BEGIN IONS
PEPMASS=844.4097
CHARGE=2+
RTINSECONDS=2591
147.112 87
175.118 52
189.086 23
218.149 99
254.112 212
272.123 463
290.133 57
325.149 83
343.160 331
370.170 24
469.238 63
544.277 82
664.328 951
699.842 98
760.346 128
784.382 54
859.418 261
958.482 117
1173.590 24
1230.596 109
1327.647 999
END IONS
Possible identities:
#1 TSTAPGSQVVTDYYAK 0.99
Mods: none
Chemical formula: C74H114N18O27
Calculated mass: 1686.8101 Da
Backbone bonds with an ion: 11 of 15
Order not shown by the fragments: T1-S2, S7-Q8, T11-D12
Peak annotations: 147.112 is y1, 189.086 is b2, 218.149 is y2, 272.123 is b3-H2O, 290.133 is b3, 343.160 is b4-H2O, 370.170 is int. PGSQ, 469.238 is int. PGSQV, 544.277 is y4, 664.328 is y12^2+, 699.842 is y13^2+, 760.346 is y6, 859.418 is y7, 958.482 is y8, 1173.590 is y10, 1230.596 is y11, 1327.647 is y12

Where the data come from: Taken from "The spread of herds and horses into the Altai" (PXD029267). Sample details: organism: Homo sapiens; material: dental calculus (ancient). The proteins had been digested by trypsin. For these measurements the instrument was Q Exactive HF.